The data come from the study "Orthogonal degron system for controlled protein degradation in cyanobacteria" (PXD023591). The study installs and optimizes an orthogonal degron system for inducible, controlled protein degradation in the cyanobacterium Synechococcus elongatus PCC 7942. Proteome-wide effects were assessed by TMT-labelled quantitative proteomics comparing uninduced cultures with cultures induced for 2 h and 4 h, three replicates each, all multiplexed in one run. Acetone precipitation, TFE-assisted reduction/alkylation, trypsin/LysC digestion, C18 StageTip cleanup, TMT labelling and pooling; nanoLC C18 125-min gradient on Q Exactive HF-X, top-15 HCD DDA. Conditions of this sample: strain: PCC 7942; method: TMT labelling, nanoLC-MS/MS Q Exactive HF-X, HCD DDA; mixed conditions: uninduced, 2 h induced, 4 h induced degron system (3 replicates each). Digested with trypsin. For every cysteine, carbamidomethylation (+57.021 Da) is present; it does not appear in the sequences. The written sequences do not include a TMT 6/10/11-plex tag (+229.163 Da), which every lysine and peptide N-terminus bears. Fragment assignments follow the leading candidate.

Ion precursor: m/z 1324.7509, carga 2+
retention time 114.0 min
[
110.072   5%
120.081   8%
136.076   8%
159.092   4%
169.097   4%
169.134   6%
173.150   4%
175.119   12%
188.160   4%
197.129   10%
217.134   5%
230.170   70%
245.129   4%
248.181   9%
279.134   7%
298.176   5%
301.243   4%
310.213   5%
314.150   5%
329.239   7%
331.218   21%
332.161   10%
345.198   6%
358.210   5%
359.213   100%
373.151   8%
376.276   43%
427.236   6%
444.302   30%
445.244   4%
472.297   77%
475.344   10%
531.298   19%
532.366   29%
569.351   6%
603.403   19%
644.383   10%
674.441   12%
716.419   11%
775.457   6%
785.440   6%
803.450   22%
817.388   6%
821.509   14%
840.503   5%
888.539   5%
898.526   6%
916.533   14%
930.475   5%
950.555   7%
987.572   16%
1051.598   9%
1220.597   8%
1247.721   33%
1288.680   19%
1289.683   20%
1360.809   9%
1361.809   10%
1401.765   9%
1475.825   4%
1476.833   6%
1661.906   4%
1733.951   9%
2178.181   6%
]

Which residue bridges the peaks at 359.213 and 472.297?
Subtraction gives 113.084, which matches the residue mass of leucine or isoleucine (L/I) (113.084).

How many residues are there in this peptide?
Length: 20 residues.

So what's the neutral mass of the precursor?
Evaluating 2 × (m/z − 1.00728) gives 2647.487 Da.

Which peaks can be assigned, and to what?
[(376.276, "y1"), (475.344, "y2"), (532.366, "y3"), (603.403, "y4"), (674.441, "y5"), (821.509, "y6"), (950.555, "y7"), (1051.598, "y8"), (1247.721, "y10"), (1360.809, "y11"), (1475.825, "y12"), (1661.906, "y13"), (359.213, "b1"), (472.297, "b2"), (569.351, "b3"), (716.419, "b4"), (803.450, "b5"), (916.533, "b6"), (987.572, "b7"), (1288.680, "b9"), (1401.765, "b10"), (785.440, "b5-H2O"), (898.526, "b6-H2O"), (331.218, "a1"), (444.302, "a2"), (775.457, "a5"), (888.539, "a6"), (169.134, "PV-CO internal"), (197.129, "PV internal"), (217.134, "PF-CO internal"), (245.129, "PF internal"), (298.176, "PVT internal"), (310.213, "LPV internal"), (314.150, "PFS-H2O internal"), (332.161, "PFS internal"), (358.210, "IPF internal"), (373.151, "AWD internal"), (445.244, "IPFS internal"), (120.081, "imm F"), (159.092, "imm W"), (230.170, "cleaved tag"), (1289.683, "b9 M+1"), (1361.809, "y11 M+1"), (1476.833, "y12 M+1")]

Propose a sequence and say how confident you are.
EIPFSIAWDLPVTEFAAGVK, probability 99%

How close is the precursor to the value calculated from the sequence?
Compared with the calculated m/z (1324.7406), the error amounts to +7.7 ppm.

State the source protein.
Bile acid beta-glucosidase (Synpcc7942_0854, Q31PY5), residues 315 to 334; it is shared, with other genes numbering 1.

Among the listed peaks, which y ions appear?
y1, y2, y3, y4, y5, y6, y7, y8, y10, y11, y12 and y13.

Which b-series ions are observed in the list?
b1, b2, b3, b4, b5, b6, b7, b9 and b10.